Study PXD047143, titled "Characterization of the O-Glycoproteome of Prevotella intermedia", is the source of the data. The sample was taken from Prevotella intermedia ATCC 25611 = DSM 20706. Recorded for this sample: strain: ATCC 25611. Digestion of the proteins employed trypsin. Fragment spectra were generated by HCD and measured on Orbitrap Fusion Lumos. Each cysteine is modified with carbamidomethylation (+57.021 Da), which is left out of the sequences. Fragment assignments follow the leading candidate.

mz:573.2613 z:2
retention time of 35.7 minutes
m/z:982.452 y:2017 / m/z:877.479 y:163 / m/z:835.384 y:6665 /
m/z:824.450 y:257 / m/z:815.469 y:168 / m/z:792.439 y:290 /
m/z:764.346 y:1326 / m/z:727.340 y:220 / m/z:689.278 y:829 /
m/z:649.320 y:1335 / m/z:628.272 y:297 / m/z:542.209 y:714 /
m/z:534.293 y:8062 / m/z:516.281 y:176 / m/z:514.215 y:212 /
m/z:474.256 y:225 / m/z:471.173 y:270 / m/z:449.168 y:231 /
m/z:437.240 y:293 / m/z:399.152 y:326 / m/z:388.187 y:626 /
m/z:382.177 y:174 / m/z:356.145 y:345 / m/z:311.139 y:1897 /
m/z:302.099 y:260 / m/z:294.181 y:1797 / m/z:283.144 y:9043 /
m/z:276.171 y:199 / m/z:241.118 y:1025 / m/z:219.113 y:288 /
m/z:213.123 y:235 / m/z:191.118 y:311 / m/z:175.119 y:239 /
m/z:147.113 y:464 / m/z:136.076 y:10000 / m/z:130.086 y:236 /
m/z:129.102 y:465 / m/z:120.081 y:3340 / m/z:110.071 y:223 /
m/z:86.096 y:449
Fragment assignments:
120.081  imm. F
129.102  y1-H2O+
130.086  y1-NH3+
136.076  imm. Y
147.113  y1+
191.118  FA-CO internal
213.123  PE(+14.02)-CO internal
219.113  FA internal
241.118  PE(+14.02) internal
276.171  y2-H2O+
283.144  a2+
294.181  y2+
302.099  ADD internal
311.139  b2+
356.145  DPE(+14.02) internal
382.177  b3+
388.187  PE(+14.02)F internal
399.152  ADDP internal
437.240  y3+
449.168  FADD internal
471.173  DDPE(+14.02) internal
516.281  y4-H2O+
534.293  y4+
649.320  y5+
764.346  y6+
835.384  y7+
982.452  y8+
Putative peptide: YFADDPE(+14.02)FK
Confidence: highly likely
Modifications: methylation on E7
Formula: C55H72N10O17
Monoisotopic mass: 1144.5077 Da
Mass error: +0.3 ppm
Explained intensity: 92%
Bonds covered: 8 of 8
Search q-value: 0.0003
Measured neutral mass: 1144.508 Da